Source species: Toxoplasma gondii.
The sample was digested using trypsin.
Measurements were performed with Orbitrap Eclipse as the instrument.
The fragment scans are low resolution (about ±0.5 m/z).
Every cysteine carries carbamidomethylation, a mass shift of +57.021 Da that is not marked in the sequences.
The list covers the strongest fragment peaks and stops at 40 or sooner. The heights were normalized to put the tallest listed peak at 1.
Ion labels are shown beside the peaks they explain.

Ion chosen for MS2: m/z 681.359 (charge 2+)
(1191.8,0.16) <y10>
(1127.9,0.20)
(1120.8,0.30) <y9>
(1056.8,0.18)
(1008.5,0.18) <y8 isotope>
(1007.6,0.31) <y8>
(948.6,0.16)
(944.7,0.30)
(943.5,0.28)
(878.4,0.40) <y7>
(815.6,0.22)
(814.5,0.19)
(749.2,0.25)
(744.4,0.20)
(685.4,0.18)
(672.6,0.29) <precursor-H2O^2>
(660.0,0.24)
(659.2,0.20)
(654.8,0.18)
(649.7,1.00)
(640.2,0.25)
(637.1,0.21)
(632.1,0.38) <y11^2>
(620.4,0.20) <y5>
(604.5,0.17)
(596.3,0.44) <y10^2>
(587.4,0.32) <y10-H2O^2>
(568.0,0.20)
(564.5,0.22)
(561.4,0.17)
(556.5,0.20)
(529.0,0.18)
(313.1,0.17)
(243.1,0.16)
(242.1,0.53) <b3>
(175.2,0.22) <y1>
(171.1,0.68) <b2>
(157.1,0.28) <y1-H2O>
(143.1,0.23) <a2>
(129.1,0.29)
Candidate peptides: {"VAALEEEM(ox)KGLR": "secure"}
Share of listed intensity explained: 45% | Bonds covered: 7 of 11 | From protein: G protein gamma domain-containing protein (TGME49_252880, S8FDT0) | Residues: 2890-2901 | Taxon: Toxoplasma gondii | Observed mass: 1360.703 Da